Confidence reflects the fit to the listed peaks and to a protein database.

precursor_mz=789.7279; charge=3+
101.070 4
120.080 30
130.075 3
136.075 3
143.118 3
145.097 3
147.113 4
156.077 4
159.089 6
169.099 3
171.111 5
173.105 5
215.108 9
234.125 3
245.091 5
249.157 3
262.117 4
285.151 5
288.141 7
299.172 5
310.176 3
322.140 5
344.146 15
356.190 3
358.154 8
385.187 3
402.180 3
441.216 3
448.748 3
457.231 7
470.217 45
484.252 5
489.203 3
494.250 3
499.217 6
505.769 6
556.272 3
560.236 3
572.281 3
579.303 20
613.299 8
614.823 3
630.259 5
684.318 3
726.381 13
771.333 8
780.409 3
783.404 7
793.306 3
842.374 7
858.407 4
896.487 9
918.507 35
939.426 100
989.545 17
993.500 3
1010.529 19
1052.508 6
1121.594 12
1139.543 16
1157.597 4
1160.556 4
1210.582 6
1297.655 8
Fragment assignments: 147.113 [y1 +K]; 310.176 [y2 +Y]; 441.216 [y3 +M]; 771.333 [y6 +SNE]; 842.374 [y7 +A]; 939.426 [y8 +P]; 470.217 [y8²⁺]; 1052.508 [y9 +L]; 1139.543 [y10 +S]; 1210.582 [y11 +A]; 171.111 [b2 +VA]; 299.172 [b3 +Q]; 356.190 [b4 +G]; 484.252 [b5 +Q]; 613.299 [b6 +E]; 726.381 [b7 +I]; 783.404 [b8 +G]; 896.487 [b9 +L]; 1010.529 [b10 +N]; 1157.597 [b11 +F]; 993.500 [b10-NH3]; 1297.655 [b13-H2O]; 143.118 [a2]; 169.099 [internal-PA]; 234.125 [internal-NF-CO]; 262.117 [internal-NF]; 385.187 [internal-AQGQ]; 499.217 [internal-PASNE]; 630.259 [internal-PASNEM]; 101.070 [imm(Q)]; 120.080 [imm(F)]; 136.075 [imm(Y)]
Candidate sequences:
1. VAQGQEIGLNFASLPASNEMYK (high, 99%)
Precursor mass error: +1.8 ppm; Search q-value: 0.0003; Protein: SCP domain-containing protein (HPBE_LOCUS7372, A0A3P7XCT8); Position in protein: 54-75; Taxon: Heligmosomoides polygyrus; Precursor neutral mass: 2366.162 Da; Residues the ladder does not order: V1-A2, S17-E19

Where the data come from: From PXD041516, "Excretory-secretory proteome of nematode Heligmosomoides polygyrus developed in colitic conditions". The specimen is from Heligmosomoides polygyrus bakeri. The study compares the excretory-secretory proteins of Heligmosomoides polygyrus bakeri fourth-stage larvae, males and females, that developed in mice with dextran sulphate sodium-induced colitis or in untreated control mice. Larvae were collected six days after infection, cultured by sex, and their secreted proteins identified by LC-MS/MS. Experimental condition: material: excretory-secretory products; time: L4 stage (6 days post infection). enzyme=trypsin. Acquired on LTQ Orbitrap Elite.